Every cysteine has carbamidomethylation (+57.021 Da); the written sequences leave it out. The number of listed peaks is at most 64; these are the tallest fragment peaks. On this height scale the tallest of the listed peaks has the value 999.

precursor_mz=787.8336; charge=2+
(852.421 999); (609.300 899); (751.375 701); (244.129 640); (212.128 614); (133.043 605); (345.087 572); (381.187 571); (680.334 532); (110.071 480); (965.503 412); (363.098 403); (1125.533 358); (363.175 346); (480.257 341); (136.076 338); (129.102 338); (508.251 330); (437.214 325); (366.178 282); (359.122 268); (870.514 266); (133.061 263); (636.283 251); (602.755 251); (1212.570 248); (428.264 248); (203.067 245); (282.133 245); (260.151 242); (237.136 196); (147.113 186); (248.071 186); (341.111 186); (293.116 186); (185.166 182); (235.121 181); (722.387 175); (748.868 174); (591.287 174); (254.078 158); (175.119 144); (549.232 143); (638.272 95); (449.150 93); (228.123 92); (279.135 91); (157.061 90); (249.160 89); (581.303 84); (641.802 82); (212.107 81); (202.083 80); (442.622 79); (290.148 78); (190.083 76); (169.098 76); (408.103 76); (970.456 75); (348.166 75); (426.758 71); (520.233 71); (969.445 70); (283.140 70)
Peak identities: y3 (244.13) | y4 (381.19) | y5 (480.26) | y6 (609.30) | y7 (680.33) | y8 (751.38) | y9 (852.42) | y10 (965.50) | y11 (1125.53) | y12 (1212.57) | b2 (203.07) | b3 (363.10) | y4-H2O (363.18) | y6-H2O (591.29) | b3-H2O (345.09) | int PA (169.10) | int HP (235.12) | int VH (237.14) | int SC (248.07) | int EVH-H2O (348.17) | int EVH (366.18) | int CSC (408.10) | int AEVH (437.21) | imm H (110.07) | imm C(cam) (133.04)
Call: DSCSCLTAAEVHPAG (prob. 0.99)
PTMs: only the fixed ones
Elemental formula: C62H99N19O25S2
Order not shown by the fragments: D1-S2, P13-G15

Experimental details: The sample is from Homo sapiens. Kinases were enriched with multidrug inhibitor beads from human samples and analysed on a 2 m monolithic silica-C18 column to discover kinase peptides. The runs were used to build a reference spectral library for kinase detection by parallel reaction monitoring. Fragmentation by HCD.